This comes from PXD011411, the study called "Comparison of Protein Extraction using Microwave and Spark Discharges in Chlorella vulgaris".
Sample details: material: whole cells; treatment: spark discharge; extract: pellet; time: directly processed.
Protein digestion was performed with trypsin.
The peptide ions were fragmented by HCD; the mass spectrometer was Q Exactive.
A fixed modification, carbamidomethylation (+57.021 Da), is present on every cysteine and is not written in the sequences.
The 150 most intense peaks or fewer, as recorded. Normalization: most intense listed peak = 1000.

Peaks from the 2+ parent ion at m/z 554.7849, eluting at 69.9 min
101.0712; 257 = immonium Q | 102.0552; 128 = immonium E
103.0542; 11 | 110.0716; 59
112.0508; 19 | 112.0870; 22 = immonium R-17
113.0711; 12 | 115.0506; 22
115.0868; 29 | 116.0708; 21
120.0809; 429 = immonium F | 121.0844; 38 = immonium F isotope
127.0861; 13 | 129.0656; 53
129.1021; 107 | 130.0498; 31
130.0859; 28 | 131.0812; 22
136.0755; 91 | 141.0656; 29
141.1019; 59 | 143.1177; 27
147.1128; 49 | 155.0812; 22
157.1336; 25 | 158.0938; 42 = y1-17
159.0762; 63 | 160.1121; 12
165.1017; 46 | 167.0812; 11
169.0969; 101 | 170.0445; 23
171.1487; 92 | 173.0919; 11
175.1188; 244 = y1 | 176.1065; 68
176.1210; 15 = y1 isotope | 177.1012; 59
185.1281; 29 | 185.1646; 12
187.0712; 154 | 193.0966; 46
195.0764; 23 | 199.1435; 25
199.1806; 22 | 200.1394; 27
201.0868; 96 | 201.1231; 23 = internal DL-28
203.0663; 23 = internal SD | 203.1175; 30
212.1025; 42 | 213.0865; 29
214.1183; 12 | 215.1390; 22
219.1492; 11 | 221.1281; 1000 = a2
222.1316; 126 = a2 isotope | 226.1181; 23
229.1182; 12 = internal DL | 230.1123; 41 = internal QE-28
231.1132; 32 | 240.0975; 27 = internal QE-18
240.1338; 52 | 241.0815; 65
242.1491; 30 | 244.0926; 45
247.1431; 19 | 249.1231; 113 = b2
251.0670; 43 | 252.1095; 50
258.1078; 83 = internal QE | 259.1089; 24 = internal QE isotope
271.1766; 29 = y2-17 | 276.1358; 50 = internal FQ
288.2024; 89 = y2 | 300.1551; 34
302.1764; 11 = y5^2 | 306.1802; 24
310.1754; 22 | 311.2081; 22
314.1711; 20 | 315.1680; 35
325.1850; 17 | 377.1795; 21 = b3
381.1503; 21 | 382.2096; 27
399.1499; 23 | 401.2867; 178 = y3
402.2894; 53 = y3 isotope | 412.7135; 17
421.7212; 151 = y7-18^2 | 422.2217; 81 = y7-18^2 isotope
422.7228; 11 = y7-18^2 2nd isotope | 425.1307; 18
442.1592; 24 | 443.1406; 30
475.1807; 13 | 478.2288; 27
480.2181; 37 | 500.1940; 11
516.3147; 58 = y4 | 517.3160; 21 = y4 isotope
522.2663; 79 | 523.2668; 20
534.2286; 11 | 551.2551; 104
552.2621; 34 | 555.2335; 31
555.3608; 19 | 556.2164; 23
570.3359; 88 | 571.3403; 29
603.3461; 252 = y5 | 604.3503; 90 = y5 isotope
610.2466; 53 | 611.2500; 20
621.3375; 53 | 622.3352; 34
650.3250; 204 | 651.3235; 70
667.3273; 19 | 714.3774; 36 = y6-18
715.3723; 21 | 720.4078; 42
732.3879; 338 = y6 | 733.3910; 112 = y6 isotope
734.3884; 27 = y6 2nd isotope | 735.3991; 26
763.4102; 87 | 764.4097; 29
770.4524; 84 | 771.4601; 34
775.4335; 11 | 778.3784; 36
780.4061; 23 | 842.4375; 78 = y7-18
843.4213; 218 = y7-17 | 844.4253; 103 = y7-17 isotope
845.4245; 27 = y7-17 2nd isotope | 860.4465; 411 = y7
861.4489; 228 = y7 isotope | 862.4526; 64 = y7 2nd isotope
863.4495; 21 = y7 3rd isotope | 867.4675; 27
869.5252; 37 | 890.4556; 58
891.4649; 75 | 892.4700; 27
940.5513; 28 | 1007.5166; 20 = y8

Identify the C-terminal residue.
Arginine, written R.

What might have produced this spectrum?
  TFQESDLLR - 99%

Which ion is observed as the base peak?
What appears at m/z 221.1281 is a2, namely the first 2 residues (TF), charge 1+, minus CO.

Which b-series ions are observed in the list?
b2 and b3.